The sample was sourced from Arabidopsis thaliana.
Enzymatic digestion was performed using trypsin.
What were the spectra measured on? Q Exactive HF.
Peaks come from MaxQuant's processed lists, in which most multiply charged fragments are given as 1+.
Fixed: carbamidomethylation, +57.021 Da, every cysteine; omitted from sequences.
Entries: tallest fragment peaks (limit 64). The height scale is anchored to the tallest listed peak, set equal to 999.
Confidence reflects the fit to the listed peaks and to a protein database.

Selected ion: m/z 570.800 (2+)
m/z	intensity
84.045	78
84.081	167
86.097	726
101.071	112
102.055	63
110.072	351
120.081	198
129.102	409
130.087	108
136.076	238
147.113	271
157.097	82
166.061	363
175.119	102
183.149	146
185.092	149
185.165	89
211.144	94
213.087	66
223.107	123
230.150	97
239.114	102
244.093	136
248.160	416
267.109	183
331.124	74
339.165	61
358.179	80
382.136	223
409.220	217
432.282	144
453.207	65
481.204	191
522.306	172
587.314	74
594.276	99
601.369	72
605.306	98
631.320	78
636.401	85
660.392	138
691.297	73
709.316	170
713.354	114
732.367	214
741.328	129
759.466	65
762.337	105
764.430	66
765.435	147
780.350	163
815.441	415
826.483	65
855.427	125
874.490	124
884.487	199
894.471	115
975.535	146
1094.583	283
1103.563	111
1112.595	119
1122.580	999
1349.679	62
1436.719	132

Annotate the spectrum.
147.113 y1 | 248.160 y2 | 432.282 y4 | 660.392 y6 | 759.466 y7 | 874.490 y8 | 975.535 y9 | 166.061 b1 | 267.109 b2 | 382.136 b3 | 481.204 b4 | 709.316 b6 | 780.350 b7 | 129.102 y1-H2O | 130.087 y1-NH3 | 230.150 y2-H2O | 762.337 b7-H2O | 239.114 a2 | 453.207 a4 | 84.081 Imm-K-NH3 | 86.097 Imm-L/I | 110.072 Imm-H

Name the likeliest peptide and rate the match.
[+27.9949]-HTDVLDAITK (0.85) / something else (0.15)

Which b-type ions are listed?
b1, b2, b3, b4, b6 and b7.